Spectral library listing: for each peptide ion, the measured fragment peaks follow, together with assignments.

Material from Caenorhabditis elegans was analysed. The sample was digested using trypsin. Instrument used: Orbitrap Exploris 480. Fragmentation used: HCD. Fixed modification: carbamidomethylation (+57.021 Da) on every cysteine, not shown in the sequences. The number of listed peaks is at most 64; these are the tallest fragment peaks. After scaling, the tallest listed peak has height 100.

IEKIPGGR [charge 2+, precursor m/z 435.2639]
120.080 19
129.065 7
129.102 69
130.085 3
135.245 3
136.075 11
136.219 3
147.112 4
152.070 4
158.092 5 y(1)-NH3
159.076 4
175.118 21 y(1)
191.525 3
195.087 4
197.126 5
207.111 7
209.066 4
215.138 20 a(2)
232.140 16 y(2)
235.106 8
240.133 10 int(EK-H2O)
243.132 12 b(2)
258.144 6 int(EK)
273.086 4
288.201 4
305.688 3 y(6)-NH3++
314.199 9 y(6)++
318.665 3
321.545 3
345.223 7
355.118 3
369.185 4 y(4)-NH3
369.714 7 y(7)-H2O++
371.227 11 b(3)
378.723 4 y(7)++
380.794 3
386.213 100 y(4)
386.274 7
403.228 3
417.250 6
419.198 3
419.488 4
466.302 8 b(4)-H2O
473.844 4
484.308 17 b(4)
490.258 9
499.297 28 y(5)
561.296 17
627.389 46 y(6)
740.348 5
756.432 20 y(7)
Conf.: 0.99

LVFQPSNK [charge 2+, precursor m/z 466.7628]
120.080 45 imm F
120.090 4
129.102 38 y(1)-H2O
130.065 18
130.086 13 y(1)-NH3
132.081 9
136.075 9
143.117 4
145.097 9
147.113 22 y(1)
159.077 4
159.091 8
165.101 10
173.091 5
175.118 10
185.164 100 a(2)
187.086 4
199.179 13
201.123 5
213.159 31 b(2)
219.148 4
227.173 9
240.133 4
244.092 4
258.144 13
261.156 7 y(2)
269.139 8
270.122 31
275.207 5
276.134 14 int(FQ)
280.107 4
287.150 8 y(5)++
297.133 6
298.118 14
299.133 4 int(PSN)
317.144 4
343.161 5
348.186 5 y(3)
355.161 3
373.174 5
390.197 20
412.160 9
413.143 9
427.230 9 y(4)-H2O
428.213 8 y(4)-NH3
445.239 98 y(4)
457.720 43
489.338 5
503.278 18
525.247 4
555.287 9 y(5)-H2O
556.269 11 y(5)-NH3
573.301 4 y(5)
576.285 5
592.268 14
601.281 6
618.308 41
639.286 10
705.349 16
720.364 57 y(6)
761.374 8
768.327 5
790.469 4
819.428 11 y(7)
Conf.: 0.99

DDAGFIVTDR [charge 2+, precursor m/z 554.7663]
120.080 33 imm F
127.050 5
129.102 6
133.043 4
136.075 8
147.112 3
155.044 7
158.092 4 y(1)-NH3
159.075 7 int(DA-CO)
172.071 43
175.118 38 y(1)
177.102 3
185.055 21
185.163 12 int(IV-CO)
187.070 5 int(DA)
187.143 9
203.065 26 a(2)
213.159 6 int(IV)
226.118 6
231.060 77 b(2)
233.164 6
243.142 8
244.092 6 int(DAG)
251.149 7
268.094 3
271.139 20
272.086 10
276.132 8 int(AGF)
284.087 3 b(3)-H2O
290.143 4 y(2)
302.097 21 b(3)
313.114 4
333.107 6
339.201 5
341.106 11 b(4)-H2O
359.118 31 b(4)
361.220 3
363.169 4
371.199 3
374.166 7 y(3)-NH3
391.194 29 y(3)
404.144 12
460.178 5
461.171 4
469.250 7
473.229 3 y(4)-NH3
478.191 12 a(5)
488.175 6 b(5)-H2O
490.259 87 y(4)
506.184 15 b(5)
562.273 19
603.343 100 y(5)
650.381 5
708.315 5
725.337 48
750.413 38 y(6)
768.374 5
797.466 4
807.432 89 y(7)
838.419 39
878.467 34 y(8)
893.468 5
897.411 13
937.486 9
Conf.: 0.99